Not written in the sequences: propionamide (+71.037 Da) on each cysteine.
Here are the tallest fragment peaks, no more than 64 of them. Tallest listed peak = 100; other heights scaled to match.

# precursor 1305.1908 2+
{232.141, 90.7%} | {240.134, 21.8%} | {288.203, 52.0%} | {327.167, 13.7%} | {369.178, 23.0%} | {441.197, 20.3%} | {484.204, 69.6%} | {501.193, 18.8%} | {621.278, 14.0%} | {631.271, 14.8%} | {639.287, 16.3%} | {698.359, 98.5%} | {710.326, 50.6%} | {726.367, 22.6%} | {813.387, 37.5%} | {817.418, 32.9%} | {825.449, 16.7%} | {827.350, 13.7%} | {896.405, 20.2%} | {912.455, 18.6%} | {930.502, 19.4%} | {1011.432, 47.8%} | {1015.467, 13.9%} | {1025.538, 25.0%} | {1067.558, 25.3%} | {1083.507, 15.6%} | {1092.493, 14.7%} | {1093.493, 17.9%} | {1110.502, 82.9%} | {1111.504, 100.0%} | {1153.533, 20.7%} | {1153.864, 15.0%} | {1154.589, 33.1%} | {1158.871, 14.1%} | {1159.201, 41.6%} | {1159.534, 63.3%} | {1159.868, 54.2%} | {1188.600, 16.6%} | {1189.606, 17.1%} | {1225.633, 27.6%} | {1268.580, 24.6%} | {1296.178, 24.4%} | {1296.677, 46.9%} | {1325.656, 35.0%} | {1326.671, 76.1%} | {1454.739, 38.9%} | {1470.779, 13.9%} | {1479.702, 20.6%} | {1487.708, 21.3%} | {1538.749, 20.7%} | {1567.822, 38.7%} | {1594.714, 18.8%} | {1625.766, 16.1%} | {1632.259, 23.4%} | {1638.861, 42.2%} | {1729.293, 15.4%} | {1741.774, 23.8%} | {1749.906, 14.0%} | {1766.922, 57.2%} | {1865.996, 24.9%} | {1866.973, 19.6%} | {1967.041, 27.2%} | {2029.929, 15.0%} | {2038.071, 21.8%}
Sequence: EETVLATVQALQTASHLSQQADLR
Confidence: 0.99
Modifications: none
Formula: C110H185N33O40
Calculated monoisotopic mass: 2608.3457 Da
Cleavages seen: 14 of 23
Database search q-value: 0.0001
Protein: Dolichyl-diphosphooligosaccharide--protein glycosyltransferase subunit 2 (RPN2, P04844)
Residues whose order the peaks leave open: E1-L5, S18-D22, L23-R24
Labelled peaks:
288.203 y2
441.197 b4-H2O
726.367 b7-H2O
817.418 y7
930.502 y8
1067.558 y9
1154.589 y10
1225.633 y11
1296.178 prec-H2O++
1296.677 prec-NH3++
1326.671 y12
1454.739 y13
1567.822 y14
1638.861 y15
1749.906 y16-NH3
1766.922 y16
1865.996 y17
1967.041 y18
2038.071 y19

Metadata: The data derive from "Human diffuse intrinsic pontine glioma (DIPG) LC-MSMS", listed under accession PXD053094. The sample analysed here came from Homo sapiens. Proteolysis: trypsin. Instrument = Q Exactive HF; fragmentation = HCD.